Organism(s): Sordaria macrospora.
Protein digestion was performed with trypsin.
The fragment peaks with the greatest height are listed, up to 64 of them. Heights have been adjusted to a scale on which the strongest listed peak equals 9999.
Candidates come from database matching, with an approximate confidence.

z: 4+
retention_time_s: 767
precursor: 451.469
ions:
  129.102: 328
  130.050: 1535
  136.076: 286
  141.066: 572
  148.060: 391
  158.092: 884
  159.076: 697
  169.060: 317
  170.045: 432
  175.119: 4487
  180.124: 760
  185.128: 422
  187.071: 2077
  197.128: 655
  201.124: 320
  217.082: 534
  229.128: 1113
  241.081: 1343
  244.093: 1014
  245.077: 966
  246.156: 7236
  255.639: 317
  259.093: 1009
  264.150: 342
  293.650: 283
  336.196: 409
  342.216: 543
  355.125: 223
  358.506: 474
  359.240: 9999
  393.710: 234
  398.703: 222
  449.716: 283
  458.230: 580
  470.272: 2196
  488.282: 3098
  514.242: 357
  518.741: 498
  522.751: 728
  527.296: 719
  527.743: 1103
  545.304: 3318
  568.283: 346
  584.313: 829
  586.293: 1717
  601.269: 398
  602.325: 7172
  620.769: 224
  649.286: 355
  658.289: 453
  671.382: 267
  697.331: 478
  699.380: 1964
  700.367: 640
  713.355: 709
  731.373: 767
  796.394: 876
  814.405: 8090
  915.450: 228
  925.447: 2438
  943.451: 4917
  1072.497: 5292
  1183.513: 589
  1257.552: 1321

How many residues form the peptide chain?
Residue count: 16.

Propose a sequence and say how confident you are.
GKREDLDEEEGGELAR, probability 99%

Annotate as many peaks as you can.
  158.092 y1-NH3
  159.076 internal EG-CO
  169.060 internal EG-H2O
  175.119 y1
  180.124 y3(2+)
  185.128 internal LA
  187.071 internal EG
  217.082 internal ED-CO
  229.128 y2-NH3
  241.081 internal EE-H2O
  244.093 internal EGG
  245.077 internal ED
  246.156 y2
  259.093 internal EE
  264.150 y5-H2O(2+)
  293.650 b5(2+)
  342.216 y3-NH3
  359.240 y3
  398.703 b7-H2O(2+)
  470.272 y4-H2O
  488.282 y4
  527.296 y5-H2O
  527.743 b9-H2O(2+)
  545.304 y5
  568.283 b5-H2O
  584.313 y6-H2O
  586.293 b5
  601.269 b10(2+)
  602.325 y6
  620.769 b11-H2O(2+)
  649.286 b12-H2O(2+)
  658.289 b12(2+)
  671.382 a6
  699.380 b6
  713.355 y7-H2O
  731.373 y7
  796.394 b7-H2O
  814.405 b7
  915.450 a8
  925.447 b8-H2O
  943.451 b8
  1072.497 b9
  1183.513 b10-H2O

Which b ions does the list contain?
b5, b6, b7, b8, b9, b10 and b12.

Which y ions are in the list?
y1, y2, y3, y4, y5, y6 and y7.